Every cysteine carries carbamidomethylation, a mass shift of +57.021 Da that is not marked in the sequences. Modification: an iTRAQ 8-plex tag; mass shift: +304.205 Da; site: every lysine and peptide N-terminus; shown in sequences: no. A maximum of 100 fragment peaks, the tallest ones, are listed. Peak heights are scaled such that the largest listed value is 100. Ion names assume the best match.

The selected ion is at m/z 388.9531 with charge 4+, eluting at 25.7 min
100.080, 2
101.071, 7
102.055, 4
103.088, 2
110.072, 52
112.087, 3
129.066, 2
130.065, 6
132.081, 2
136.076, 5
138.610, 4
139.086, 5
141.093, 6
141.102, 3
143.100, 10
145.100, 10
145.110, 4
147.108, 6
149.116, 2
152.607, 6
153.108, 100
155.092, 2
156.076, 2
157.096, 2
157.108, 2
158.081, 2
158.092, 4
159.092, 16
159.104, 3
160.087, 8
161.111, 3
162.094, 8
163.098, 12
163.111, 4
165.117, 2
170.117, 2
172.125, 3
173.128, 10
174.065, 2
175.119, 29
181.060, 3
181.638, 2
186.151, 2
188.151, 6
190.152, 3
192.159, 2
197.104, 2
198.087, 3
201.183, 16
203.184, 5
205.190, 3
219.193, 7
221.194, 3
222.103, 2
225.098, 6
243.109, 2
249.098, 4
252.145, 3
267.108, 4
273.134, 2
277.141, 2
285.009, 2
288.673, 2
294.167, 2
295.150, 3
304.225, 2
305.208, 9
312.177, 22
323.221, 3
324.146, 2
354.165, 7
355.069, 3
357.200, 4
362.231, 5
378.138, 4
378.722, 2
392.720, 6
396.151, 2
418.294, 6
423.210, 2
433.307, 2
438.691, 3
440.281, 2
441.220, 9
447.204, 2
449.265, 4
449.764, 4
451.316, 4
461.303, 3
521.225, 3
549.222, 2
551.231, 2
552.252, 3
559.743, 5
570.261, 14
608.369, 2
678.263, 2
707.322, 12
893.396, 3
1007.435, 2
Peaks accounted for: 175.119 (y1+ +R), 312.177 (y2+ +H), 441.220 (y3+ +E), 570.261 (y4+ +E), 707.322 (y5+ +H), 354.165 (y5++), 893.396 (y6+ +W), 447.204 (y6++), 1007.435 (y7+ +N), 418.294 (b1+ +I), 157.108 (y1-H2O+), 158.092 (y1-NH3+), 294.167 (y2-H2O+), 295.150 (y2-NH3+), 423.210 (y3-H2O+), 552.252 (y4-H2O+), 438.691 (y6-NH3++), 559.743 (y8-NH3++), 378.138 (int. HEE-H2O), 396.151 (int. HEE), 101.071 (immonium Q), 102.055 (immonium E), 110.072 (immonium H), 112.087 (immonium R-NH3), 159.092 (immonium W)
Sequence: IQNWHEEHR
Probability: 99%
Chemical formula: C61[13C]7H101N22[15N]O19
Calculated mass: 1551.7849 Da
Mass error: -1.0 ppm
Backbone bonds with an ion: 8 of 8
From protein: Radixin (RDX, P35241)
Protein's organism: Homo sapiens
Stretches of unproven order: none

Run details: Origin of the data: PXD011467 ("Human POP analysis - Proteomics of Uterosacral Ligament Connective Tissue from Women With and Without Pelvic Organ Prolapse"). Derived from Homo sapiens. Recorded for this sample: material: uterosacral ligament connective tissue. Proteins were proteolysed with trypsin. Tandem mass spectra were obtained on Q Exactive.